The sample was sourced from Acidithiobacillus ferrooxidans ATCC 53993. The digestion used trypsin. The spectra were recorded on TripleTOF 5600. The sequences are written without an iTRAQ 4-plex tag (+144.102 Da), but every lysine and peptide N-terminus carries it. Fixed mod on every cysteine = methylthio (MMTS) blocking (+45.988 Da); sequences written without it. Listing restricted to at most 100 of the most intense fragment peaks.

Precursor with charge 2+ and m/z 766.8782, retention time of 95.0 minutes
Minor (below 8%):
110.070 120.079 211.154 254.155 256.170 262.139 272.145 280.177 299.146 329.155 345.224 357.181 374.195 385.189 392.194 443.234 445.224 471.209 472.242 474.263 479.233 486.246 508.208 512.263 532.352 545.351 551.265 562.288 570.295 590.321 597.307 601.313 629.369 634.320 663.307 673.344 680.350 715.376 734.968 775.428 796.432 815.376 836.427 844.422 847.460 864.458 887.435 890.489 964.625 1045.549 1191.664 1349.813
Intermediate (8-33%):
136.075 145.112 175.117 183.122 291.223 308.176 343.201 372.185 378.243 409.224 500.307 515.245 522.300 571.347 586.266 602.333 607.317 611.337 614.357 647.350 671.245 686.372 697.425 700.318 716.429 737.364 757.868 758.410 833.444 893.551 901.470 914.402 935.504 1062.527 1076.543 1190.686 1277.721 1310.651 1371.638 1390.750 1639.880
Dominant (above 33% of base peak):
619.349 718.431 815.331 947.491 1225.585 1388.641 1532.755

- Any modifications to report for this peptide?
  None to report.

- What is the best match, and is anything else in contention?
  YYDNDVPLFSR, 0.99

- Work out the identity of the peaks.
  1532.755,prec
718.431,y6
815.331,b5
1225.585,y10
947.491,y8
619.349,y5
586.266,b3
914.402,b6
1062.527,y9
602.333,y5-NH3
308.176,b1
409.224,y3
175.117,y1
522.300,y4
833.444,y7
700.318,b4
757.868,prec-H2O++
136.075,imm(Y)
443.234,a2
120.079,imm(F)
280.177,a1
392.194,y3-NH3

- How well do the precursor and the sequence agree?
  We calculate m/z 766.8787, so the error is -0.7 ppm.

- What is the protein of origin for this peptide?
  Ribonuclease E (rne, A0A2W1JZW1), residues 255 to 265; it is shared, with other genes numbering 1.

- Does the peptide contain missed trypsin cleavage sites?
  No missed cleavages.

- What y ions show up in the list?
  y1, y3, y4, y5, y6, y7, y8, y9 and y10.